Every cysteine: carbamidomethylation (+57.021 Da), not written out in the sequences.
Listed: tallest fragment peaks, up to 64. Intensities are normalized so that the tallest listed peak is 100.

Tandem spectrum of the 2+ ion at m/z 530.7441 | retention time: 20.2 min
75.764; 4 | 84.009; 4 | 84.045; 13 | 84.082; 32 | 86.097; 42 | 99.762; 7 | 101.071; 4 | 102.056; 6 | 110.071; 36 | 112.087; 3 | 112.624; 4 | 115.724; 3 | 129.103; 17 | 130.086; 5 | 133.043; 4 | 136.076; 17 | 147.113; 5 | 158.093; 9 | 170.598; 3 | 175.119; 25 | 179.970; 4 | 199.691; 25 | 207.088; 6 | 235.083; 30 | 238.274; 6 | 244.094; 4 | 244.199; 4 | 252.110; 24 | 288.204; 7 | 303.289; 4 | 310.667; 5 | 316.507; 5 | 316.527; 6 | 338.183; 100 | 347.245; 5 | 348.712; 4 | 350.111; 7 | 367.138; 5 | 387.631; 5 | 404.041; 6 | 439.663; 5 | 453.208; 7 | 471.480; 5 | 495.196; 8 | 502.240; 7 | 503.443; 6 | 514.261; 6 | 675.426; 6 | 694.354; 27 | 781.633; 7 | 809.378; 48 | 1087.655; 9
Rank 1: NHDQIDYR 99%
Modifications: none
Molecular formula: C44H65N15O16
Mass error: +0.3 ppm
Bonds covered: 6 of 7
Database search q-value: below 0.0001
Protein match: Serine/threonine kinase (A0A3Q0KQ72)
Location: 1392-1399
Precursor neutral mass: 1059.474 Da
Identified fragments: 84.05 (Imm-Q-NH3); 86.10 (Imm-L/I); 101.07 (Imm-Q); 110.07 (Imm-H); 112.09 (Imm-R-NH3); 136.08 (Imm-Y); 158.09 (y1-NH3); 175.12 (y1); 235.08 (b2-NH3); 244.09 (int. DQ); 252.11 (b2); 338.18 (y2); 350.11 (b3-NH3); 367.14 (b3); 453.21 (y3); 495.20 (b4); 694.35 (y5); 809.38 (y6)

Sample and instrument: Sample species: Schistosoma mansoni. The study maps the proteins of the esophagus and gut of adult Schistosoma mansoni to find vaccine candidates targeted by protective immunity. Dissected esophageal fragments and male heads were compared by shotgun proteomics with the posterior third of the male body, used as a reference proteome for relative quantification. The sample: material: esophageal fragment; time: adult, 45 days after mouse infection. Cleavage enzyme: trypsin.